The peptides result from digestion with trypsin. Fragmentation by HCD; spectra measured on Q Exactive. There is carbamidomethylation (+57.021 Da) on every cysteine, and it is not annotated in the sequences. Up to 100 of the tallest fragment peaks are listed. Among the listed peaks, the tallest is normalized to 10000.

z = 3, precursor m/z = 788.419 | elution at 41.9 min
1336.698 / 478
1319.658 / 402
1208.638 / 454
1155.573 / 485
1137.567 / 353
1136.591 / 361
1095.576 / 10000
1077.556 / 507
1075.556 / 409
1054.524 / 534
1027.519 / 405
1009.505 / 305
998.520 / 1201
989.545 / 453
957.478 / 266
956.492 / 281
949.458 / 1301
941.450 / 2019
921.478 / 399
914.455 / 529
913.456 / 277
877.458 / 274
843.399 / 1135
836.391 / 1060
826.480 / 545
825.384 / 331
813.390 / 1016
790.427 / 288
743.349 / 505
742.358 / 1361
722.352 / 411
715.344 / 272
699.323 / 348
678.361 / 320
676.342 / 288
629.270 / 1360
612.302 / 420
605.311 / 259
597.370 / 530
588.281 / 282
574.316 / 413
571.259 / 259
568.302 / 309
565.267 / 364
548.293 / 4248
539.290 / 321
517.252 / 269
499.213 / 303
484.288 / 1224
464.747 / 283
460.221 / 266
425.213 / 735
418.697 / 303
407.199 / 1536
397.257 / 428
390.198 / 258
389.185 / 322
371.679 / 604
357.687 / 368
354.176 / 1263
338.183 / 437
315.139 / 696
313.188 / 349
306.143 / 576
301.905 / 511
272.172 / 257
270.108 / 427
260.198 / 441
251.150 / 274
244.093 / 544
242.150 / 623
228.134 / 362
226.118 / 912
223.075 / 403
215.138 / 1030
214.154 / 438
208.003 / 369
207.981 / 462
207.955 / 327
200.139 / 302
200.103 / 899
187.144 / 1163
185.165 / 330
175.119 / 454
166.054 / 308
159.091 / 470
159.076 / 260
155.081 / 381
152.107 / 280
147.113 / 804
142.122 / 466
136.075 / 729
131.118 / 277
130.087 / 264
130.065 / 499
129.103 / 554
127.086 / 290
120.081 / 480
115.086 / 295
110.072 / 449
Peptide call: LTPQQAGM[+15.9949]IAQIPGDTQISHLK - very strong
Theoretical neutral mass: 2362.2315 Da
Neutral mass: 2362.235 Da
Ion assignments:
H immonium 110.072
PG-CO internal 127.086
y1-H2O 129.103
y1-NH3 130.087
y1 147.113
PG internal 155.081
a2 187.144
QA internal 200.103
QI-CO internal 214.154
b2 215.138
PQ internal 226.118
QI internal 242.150
HL internal 251.150
y2 260.198
PGD internal 270.108
IAQ internal 313.188
ISH internal 338.183
PQQ internal 354.176
AGM[+15.9949]I internal 389.185
y3 397.257
PQQA internal 425.213
M[+15.9949]IAQ internal 460.221
y4 484.288
PGDTQ internal 499.213
y10-H2O++ 539.290
y10++ 548.293
b5 568.302
y5 597.370
PGDTQI internal 612.302
PQQAGM[+15.9949] internal 629.270
b7-H2O 678.361
b8-H2O 825.384
y7 826.480
b8 843.399
b9 956.492
y9 998.520
b10-H2O 1009.505
b10 1027.519
y10-H2O 1077.556
y10 1095.576
b11-H2O 1137.567
b11 1155.573
y12 1336.698